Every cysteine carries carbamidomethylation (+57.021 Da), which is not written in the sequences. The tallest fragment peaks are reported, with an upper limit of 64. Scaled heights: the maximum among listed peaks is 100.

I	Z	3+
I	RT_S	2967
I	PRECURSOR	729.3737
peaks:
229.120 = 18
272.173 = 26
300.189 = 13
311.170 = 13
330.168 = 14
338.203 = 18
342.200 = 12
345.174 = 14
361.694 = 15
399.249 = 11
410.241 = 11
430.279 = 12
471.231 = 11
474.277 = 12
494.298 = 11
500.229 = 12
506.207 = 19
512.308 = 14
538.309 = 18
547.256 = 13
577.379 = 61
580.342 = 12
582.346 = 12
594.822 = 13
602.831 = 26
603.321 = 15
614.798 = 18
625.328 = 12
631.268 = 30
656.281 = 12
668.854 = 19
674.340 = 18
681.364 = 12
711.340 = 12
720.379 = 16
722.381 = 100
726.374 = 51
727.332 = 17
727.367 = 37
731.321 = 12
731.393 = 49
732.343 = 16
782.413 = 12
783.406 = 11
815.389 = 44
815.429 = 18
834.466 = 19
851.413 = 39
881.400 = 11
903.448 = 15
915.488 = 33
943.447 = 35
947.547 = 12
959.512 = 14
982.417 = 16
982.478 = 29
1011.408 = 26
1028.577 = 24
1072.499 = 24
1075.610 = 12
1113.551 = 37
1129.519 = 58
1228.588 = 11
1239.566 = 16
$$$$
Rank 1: RPPILPCLQEMEPTYSVR
Assignment confidence: very likely, 90%
Monoisotopic mass: 2185.1024 Da
Error: -1.4 ppm
Intensity explained: 26%
Backbone bonds with an ion: 8 of 17
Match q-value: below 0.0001
Stretches of unproven order: R1-L5, P6-C7, T14-R18
Peaks accounted for: 625.328 [y5], 722.381 [y6], 361.694 [y6²⁺], 851.413 [y7], 1239.566 [y10], 577.379 [b5], 834.466 [b7], 947.547 [b8], 474.277 [b8²⁺], 1075.610 [b9], 538.309 [b9²⁺], 602.831 [b10²⁺], 547.256 [y9-H2O²⁺]

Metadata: The material is from Arabidopsis thaliana. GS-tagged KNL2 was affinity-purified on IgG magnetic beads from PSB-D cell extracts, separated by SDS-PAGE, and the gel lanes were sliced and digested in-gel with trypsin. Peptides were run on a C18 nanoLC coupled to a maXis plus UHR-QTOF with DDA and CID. Sample details: extract: IgG bead affinity purification, in-gel tryptic digest. Digestion enzyme: trypsin. The peptides were measured on maXis.